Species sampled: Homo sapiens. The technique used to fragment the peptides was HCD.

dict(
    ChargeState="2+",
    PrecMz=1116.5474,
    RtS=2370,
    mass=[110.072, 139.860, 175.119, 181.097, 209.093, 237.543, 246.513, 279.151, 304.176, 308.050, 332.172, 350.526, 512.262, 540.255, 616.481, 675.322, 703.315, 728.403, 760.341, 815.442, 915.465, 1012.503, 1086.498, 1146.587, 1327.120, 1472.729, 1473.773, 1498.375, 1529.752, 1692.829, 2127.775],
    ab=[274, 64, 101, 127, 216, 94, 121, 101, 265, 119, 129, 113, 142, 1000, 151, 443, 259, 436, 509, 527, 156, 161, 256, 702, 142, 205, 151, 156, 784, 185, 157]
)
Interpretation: (pyro)-QPPPHYGPTQPAYSPSQQLR
Certainty: very likely
Error: +1.9 ppm; Cleavages seen: 8 of 19; Protein's organism: Homo sapiens; Observed mass: 2231.080 Da; Order not fixed by the main ion series: Q1-P2, P3-H5, P8-Q10, P11-Y13, P15-L19
Peak assignments: y1+ (175.119); y6+ (728.403); y7+ (815.442); y10+ (1146.587); y13+ (1472.729); y14+ (1529.752); y15+ (1692.829); y18++ (1012.503); b2+ (209.093); b5+ (540.255); b6+ (703.315); b7+ (760.341); b10+ (1086.498); a2+ (181.097); a5+ (512.262); a6+ (675.322); int. PPH (332.172); imm H (110.072)